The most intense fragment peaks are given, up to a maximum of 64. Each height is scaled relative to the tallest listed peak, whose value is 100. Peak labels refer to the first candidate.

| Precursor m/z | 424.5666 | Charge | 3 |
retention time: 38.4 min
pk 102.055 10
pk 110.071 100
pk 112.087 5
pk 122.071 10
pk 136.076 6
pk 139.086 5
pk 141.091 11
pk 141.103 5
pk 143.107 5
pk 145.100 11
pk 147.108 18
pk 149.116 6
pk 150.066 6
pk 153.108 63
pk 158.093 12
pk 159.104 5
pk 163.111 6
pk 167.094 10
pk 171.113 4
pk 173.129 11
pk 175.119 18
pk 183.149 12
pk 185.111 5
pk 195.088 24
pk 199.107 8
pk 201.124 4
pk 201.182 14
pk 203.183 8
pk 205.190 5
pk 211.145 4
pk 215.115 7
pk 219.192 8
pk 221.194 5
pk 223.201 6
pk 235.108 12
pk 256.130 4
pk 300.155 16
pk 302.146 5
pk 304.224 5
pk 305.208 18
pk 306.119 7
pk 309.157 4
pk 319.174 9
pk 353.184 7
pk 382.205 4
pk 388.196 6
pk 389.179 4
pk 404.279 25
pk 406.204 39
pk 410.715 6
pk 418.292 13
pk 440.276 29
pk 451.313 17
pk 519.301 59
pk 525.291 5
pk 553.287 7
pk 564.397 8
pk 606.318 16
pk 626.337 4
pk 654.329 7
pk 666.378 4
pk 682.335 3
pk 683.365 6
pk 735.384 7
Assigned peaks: [(175.12, "y1"), (319.17, "y3"), (406.20, "y4"), (606.32, "y6"), (404.28, "b1"), (519.30, "b2"), (666.38, "b3"), (158.09, "y1-17"), (215.12, "y2-17"), (302.15, "y3-17"), (388.20, "y4-18"), (389.18, "y4-17"), (735.38, "b4-18"), (112.09, "immonium R-17")]
Shortlist:
- (+304.21)-VDFSLSSGR | secure
Modified residues: an iTRAQ 8-plex tag on the N-terminus | Monoisotopic mass: 1270.6824 Da | Matched intensity: 27% | Cleavages seen: 6 of 8 | Species: Capra hircus | Precursor neutral mass: 1270.678 Da | Order not fixed by the main ion series: S4-L5, S7-G8

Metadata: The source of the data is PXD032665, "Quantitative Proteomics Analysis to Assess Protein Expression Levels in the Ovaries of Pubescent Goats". The origin of the sample is Capra hircus. Conditions of this sample: strain: Anhui white goat; material: ovary; itraq mix: prepubertal and pubertal ovaries. enzyme=trypsin. The measurements were made on Q Exactive HF.